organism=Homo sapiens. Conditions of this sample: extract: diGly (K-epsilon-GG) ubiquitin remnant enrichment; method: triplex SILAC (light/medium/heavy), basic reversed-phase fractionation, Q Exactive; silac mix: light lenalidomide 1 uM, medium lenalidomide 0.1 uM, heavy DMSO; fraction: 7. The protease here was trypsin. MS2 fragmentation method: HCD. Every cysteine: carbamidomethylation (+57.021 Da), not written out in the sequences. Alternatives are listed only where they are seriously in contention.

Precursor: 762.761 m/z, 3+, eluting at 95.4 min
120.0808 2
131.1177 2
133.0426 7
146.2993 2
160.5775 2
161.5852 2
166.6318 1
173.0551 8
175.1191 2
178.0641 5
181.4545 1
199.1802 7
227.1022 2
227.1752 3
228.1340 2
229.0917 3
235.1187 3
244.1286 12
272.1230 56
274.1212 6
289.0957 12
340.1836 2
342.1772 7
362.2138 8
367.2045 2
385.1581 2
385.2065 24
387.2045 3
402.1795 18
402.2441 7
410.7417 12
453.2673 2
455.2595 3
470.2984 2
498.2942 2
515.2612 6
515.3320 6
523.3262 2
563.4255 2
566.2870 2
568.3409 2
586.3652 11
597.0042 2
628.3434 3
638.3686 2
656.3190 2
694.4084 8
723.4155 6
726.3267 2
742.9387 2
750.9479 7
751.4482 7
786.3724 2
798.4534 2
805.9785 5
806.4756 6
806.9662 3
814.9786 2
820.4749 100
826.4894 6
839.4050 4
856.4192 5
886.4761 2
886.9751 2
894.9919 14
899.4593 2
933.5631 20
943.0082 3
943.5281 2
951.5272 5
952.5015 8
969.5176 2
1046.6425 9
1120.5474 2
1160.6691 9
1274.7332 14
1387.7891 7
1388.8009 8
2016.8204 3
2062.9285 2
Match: DGVLLCQLLNNLLPHAINLR
Estimated probability: 99%
PTMs: only the fixed ones
Theoretical neutral mass: 2285.2678 Da
Explained intensity: 81%
Source protein: Proto-oncogene vav (VAV1, P15498)
Position in protein: 39-58
Neutral mass: 2285.261 Da
Peak assignments: immonium C(cam) at 133.0426, b2 at 173.0551, y1 at 175.1191, internal LL-CO at 199.1802, internal LL at 227.1752, internal LN at 228.1340, internal NN at 229.0917, internal PH at 235.1187, a3 at 244.1286, b3 at 272.1230, internal LC at 274.1212, internal CQ at 289.0957, internal LNN at 342.1772, y6²⁺ at 362.2138, b4 at 385.2065, internal LLC at 387.2045, internal LCQ at 402.1795, y3 at 402.2441, y7²⁺ at 410.7417, internal LLNN at 455.2595, a5 at 470.2984, b5 at 498.2942, internal LLCQ at 515.2612, y4 at 515.3320, y5 at 586.3652, y12²⁺ at 694.4084, y6 at 723.4155, y13²⁺ at 750.9479, y13²⁺+i at 751.4482, b7 at 786.3724, y14-NH3²⁺ at 806.4756, y14²⁺ at 814.9786, y7 at 820.4749, b16²⁺ at 886.4761, b16²⁺+i at 886.9751, y15²⁺ at 894.9919, b8 at 899.4593, y8 at 933.5631, b17²⁺ at 943.0082, y16²⁺ at 951.5272, y9 at 1046.6425, y10 at 1160.6691, y11 at 1274.7332